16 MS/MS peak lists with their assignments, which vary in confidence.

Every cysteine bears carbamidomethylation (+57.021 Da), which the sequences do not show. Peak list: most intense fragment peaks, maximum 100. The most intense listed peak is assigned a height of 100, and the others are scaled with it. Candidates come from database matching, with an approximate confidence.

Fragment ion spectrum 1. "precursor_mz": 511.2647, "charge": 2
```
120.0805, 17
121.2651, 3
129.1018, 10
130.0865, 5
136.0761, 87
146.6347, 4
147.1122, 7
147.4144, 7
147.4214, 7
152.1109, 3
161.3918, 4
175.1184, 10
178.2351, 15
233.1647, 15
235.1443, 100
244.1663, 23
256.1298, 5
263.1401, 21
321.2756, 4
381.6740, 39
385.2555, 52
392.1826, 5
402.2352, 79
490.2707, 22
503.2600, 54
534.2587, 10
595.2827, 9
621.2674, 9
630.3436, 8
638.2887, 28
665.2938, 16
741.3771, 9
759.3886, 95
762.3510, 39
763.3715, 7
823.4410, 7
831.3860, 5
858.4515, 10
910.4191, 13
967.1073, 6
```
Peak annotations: none made
Putative peptide: unassigned
Observed mass: 1020.515 Da

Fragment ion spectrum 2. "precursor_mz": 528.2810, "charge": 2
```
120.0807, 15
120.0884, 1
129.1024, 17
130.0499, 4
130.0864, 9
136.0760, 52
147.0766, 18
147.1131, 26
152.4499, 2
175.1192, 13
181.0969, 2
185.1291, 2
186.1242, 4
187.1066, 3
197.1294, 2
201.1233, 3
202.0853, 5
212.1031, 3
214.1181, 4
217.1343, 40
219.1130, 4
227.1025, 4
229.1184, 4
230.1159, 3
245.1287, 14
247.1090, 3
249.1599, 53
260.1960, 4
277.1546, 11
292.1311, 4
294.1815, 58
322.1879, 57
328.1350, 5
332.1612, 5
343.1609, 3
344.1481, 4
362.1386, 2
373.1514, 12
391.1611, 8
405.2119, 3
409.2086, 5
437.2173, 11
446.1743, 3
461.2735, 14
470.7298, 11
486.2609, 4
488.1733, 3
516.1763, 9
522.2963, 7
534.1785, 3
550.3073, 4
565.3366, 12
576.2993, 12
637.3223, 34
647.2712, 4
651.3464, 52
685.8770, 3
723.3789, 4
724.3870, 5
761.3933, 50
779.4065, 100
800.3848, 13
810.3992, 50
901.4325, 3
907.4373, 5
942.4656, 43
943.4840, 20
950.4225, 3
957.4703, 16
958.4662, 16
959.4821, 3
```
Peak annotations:
m/z 120.0807: immonium F
m/z 136.0760: immonium Y
m/z 175.1192: y1
m/z 201.1233: internal-LD-28
m/z 212.1031: internal-QT-18
m/z 229.1184: internal-LD
m/z 230.1159: internal-QT
m/z 249.1599: a2
m/z 277.1546: b2
m/z 292.1311: internal-YQ
m/z 322.1879: y2
m/z 405.2119: b3
m/z 437.2173: y3
m/z 651.3464: y5
m/z 761.3933: y6-18
m/z 779.4065: y6
m/z 942.4656: y7
Putative peptide: IYQTLDFR
Estimated probability: 95%
Error: +2.6 ppm; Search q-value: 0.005; Protein's organism: Trichoplusia ni; Observed mass: 1054.547 Da

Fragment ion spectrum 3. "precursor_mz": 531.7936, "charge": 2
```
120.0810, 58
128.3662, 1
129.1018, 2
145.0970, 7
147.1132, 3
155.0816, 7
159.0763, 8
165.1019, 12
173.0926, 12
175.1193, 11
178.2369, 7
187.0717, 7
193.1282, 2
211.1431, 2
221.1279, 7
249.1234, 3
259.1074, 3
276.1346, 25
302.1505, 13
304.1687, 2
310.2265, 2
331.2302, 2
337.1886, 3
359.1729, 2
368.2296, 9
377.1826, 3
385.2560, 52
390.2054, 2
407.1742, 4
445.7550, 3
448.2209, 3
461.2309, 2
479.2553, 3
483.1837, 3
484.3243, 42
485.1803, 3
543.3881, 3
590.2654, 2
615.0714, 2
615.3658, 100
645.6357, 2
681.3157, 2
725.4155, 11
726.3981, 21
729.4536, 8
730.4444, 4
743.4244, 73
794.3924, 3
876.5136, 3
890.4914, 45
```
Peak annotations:
m/z 120.0810: immonium F
m/z 145.0970: a2
m/z 155.0816: b2-18
m/z 173.0926: b2
m/z 175.1193: y1
m/z 211.1431: internal-PL
m/z 221.1279: internal-TF-28
m/z 249.1234: internal-TF
m/z 276.1346: internal-FQ
m/z 302.1505: b3-18
m/z 359.1729: internal-QMV
m/z 368.2296: y3-17
m/z 377.1826: internal-TFQ
m/z 385.2560: y3
m/z 407.1742: internal-FQM
m/z 445.7550: y7^2
m/z 448.2209: b4
m/z 484.3243: y4
m/z 615.3658: y5
m/z 726.3981: y6-17
m/z 743.4244: y6
m/z 890.4914: y7
Putative peptide: ATFQMVPLR
Estimated probability: 95%
Error: +3.3 ppm; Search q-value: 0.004; Protein's organism: Trichoplusia ni; Observed mass: 1061.573 Da

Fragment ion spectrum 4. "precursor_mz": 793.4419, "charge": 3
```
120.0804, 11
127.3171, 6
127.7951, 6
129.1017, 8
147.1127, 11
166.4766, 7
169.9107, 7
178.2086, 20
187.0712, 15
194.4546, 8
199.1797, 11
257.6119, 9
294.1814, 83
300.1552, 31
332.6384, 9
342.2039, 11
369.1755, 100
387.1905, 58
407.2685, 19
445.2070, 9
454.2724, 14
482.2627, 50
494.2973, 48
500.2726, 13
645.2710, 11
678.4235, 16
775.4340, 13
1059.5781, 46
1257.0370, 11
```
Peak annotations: none made
Putative peptide: no confident match
Observed mass: 2377.304 Da

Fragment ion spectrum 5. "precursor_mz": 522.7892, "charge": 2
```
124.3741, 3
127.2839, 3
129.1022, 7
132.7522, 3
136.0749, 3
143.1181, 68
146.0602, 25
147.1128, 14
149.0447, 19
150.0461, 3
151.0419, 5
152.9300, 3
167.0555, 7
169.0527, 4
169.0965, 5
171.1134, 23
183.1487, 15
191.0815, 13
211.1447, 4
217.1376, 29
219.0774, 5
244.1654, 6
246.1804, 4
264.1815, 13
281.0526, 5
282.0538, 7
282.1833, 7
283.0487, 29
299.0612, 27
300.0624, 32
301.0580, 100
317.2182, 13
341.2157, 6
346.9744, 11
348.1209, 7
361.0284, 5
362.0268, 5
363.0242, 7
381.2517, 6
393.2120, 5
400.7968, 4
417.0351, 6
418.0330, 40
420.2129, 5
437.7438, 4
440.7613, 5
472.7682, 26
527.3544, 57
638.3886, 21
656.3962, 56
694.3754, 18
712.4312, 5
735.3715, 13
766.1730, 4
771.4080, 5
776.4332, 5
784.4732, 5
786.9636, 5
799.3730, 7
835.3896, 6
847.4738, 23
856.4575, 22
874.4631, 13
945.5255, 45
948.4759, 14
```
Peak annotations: none made
Putative peptide: not identified
Observed mass: 1043.564 Da

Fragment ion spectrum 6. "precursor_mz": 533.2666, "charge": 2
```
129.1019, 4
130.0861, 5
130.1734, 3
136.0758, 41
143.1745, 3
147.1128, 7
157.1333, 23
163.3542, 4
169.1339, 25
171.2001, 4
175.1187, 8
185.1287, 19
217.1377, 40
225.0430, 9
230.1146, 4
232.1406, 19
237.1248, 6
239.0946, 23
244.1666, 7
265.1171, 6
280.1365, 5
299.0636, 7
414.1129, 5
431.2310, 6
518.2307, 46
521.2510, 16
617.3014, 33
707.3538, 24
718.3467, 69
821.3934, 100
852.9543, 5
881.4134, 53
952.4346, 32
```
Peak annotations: none made
Putative peptide: unidentified
Observed mass: 1064.519 Da

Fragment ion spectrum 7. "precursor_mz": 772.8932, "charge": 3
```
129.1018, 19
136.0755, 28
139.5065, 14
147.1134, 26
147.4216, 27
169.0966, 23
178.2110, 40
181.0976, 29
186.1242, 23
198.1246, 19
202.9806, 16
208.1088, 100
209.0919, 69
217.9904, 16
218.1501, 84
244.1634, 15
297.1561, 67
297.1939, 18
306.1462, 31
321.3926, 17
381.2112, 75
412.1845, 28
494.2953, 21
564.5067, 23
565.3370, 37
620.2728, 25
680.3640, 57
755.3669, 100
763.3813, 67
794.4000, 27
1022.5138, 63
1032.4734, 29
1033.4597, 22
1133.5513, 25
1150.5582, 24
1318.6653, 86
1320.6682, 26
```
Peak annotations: none made
Putative peptide: no peptide assigned
Observed mass: 2315.658 Da

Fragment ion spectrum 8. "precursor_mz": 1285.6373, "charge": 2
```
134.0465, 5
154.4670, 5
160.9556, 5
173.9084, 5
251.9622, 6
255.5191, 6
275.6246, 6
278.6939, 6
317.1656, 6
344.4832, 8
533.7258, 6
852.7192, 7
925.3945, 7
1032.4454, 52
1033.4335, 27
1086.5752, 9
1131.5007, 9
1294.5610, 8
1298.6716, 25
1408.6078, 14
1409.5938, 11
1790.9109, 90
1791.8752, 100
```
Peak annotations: none made
Putative peptide: unassigned
Observed mass: 2569.260 Da

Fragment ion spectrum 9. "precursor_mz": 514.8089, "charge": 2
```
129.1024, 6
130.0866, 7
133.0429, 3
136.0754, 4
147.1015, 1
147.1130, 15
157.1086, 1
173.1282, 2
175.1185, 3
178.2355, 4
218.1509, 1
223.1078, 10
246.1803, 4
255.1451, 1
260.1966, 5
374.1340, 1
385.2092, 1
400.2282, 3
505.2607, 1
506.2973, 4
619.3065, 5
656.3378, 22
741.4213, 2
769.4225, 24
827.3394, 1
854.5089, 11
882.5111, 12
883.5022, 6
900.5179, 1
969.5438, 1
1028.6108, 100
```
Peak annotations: none made
Putative peptide: no confident match
Observed mass: 1027.603 Da

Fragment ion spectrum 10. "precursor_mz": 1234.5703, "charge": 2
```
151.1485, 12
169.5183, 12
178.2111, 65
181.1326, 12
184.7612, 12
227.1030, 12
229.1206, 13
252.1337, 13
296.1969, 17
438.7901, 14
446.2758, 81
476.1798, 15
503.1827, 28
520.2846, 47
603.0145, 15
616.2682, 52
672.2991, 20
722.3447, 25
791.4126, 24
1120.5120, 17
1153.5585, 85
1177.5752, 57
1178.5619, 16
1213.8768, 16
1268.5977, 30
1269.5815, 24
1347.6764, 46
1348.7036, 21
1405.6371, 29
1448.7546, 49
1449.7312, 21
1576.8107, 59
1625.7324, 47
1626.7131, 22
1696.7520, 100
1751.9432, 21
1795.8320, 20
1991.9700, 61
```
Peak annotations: none made
Putative peptide: unknown
Observed mass: 2467.126 Da

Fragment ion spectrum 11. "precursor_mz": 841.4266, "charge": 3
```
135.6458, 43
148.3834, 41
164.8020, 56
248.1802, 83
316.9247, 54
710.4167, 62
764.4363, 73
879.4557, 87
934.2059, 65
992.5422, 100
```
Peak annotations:
m/z 764.4363: y6
m/z 879.4557: y7
m/z 992.5422: y8
Putative peptide: LQDSEQDSILSNSLIDTLVEFR
Estimated probability: 60%
Observed mass: 2521.258 Da

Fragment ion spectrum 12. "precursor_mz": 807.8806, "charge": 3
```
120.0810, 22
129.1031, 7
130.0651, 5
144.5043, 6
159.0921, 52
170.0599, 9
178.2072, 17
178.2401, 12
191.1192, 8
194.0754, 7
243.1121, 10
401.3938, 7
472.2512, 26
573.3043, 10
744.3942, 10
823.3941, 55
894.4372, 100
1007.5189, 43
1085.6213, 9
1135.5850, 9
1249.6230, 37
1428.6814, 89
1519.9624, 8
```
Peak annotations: none made
Putative peptide: no confident match
Observed mass: 2420.620 Da

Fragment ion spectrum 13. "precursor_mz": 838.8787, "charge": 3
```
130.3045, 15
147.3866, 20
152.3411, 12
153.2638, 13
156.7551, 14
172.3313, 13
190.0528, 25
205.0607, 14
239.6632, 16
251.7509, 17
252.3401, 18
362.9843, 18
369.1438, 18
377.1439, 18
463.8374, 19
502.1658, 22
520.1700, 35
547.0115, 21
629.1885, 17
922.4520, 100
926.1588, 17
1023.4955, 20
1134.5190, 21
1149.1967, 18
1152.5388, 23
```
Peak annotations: none made
Putative peptide: no peptide assigned
Observed mass: 2513.614 Da

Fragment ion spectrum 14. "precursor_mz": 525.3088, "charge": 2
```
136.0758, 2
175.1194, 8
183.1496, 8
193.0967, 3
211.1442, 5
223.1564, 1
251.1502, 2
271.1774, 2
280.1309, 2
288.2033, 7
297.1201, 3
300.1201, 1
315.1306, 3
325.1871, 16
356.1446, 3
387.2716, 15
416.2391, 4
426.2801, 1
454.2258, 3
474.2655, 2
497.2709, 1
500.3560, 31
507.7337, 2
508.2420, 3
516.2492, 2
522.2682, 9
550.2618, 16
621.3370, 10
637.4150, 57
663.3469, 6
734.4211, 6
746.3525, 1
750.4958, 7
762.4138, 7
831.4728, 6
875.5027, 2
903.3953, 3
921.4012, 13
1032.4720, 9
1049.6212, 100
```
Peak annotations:
m/z 136.0758: immonium Y
m/z 175.1194: y1
m/z 271.1774: y2-17
m/z 280.1309: a3
m/z 288.2033: y2
m/z 387.2716: y3
m/z 500.3560: y4
m/z 522.2682: a5
m/z 550.2618: b5
m/z 663.3469: b6
m/z 734.4211: a7
m/z 762.4138: b7
m/z 875.5027: b8
Putative peptide: YSGKNLVIR
Estimated probability: 60%
Observed mass: 1048.603 Da

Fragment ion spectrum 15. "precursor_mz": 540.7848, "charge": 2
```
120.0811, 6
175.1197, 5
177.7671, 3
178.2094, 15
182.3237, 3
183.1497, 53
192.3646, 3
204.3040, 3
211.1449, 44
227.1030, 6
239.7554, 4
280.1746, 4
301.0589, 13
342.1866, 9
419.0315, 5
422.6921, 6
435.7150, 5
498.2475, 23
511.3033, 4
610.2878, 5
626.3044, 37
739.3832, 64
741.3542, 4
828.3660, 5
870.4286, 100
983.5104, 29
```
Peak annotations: none made
Putative peptide: unidentified
Observed mass: 1079.555 Da

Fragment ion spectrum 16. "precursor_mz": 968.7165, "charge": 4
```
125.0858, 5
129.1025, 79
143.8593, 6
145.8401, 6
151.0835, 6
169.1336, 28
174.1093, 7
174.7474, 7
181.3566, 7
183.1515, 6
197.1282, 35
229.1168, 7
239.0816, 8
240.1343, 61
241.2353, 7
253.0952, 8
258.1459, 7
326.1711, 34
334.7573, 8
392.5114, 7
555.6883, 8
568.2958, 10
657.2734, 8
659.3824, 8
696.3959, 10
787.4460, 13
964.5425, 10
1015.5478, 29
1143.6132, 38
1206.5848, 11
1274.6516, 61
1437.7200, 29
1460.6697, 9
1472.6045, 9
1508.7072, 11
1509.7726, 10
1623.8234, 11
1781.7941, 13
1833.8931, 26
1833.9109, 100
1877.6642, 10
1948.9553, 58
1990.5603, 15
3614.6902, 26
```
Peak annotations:
m/z 129.1025: y1-18
m/z 169.1336: internal-PV-28
m/z 197.1282: internal-PV
m/z 229.1168: internal-ID
m/z 240.1343: b2-18
m/z 258.1459: b2
m/z 326.1711: internal-IDP
m/z 568.2958: internal-PVIEE
m/z 659.3824: y5
m/z 696.3959: b6
m/z 787.4460: y6
m/z 1015.5478: y8
m/z 1143.6132: y9
m/z 1274.6516: y10
m/z 1437.7200: b12
m/z 1833.9109: y15
m/z 1948.9553: y16
m/z 3614.6902: y30
Putative peptide: EKPVIEEKPEEEEDEIDPLDAYMQEVQQEVRK
Estimated probability: 90%
Error: +0.3 ppm; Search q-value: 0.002; Protein's organism: Trichoplusia ni; Observed mass: 3870.837 Da

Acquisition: Species in the dataset: Spodoptera frugiperda and Trichoplusia ni. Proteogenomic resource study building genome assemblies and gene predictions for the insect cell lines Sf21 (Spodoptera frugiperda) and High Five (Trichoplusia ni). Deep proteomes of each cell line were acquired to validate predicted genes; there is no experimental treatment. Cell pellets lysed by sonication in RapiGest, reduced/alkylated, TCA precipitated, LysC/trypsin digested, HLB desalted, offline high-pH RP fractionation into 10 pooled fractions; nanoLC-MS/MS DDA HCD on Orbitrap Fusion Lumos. Protein cleavage by trypsin. Processing: isotope clusters collapsed and converted to charge 1; other peaks left as measured.